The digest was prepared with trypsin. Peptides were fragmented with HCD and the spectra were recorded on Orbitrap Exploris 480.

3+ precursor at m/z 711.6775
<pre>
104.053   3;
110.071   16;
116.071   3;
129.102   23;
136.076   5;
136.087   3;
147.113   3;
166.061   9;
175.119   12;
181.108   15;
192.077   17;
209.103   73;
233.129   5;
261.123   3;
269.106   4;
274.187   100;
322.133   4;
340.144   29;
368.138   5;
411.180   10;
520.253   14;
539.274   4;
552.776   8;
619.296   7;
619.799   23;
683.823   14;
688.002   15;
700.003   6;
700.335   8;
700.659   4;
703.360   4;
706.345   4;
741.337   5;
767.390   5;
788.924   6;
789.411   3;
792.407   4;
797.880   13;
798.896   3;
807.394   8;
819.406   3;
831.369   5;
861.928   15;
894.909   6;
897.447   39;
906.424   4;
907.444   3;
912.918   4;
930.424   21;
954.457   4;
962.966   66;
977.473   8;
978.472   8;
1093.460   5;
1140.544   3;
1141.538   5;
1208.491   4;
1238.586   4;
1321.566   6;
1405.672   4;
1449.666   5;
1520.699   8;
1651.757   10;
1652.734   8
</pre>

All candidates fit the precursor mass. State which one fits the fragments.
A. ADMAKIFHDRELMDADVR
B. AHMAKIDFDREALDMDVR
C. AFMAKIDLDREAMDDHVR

B = AHMAKIDFDREALDMDVR. Matched b and y ions: 5 for A, 18 for B and 3 for C.

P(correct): 0.99
Ions assigned: imm M (104.053); imm H (110.071); y1+ (175.119); a2+ (181.108); b2+ (209.103); internal HM (269.106); y2+ (274.187); b3-H2O+ (322.133); b3+ (340.144); b4+ (411.180); y4+ (520.253); b5+ (539.274); y9++ (552.776); y11++ (683.823); y17+++ (688.002); y12++ (741.337); b7+ (767.390); y13++ (797.880); b14++ (807.394); y7+ (819.406); y14++ (861.928); y15++ (897.447); b16++ (930.424); y16-NH3++ (954.457); y16++ (962.966)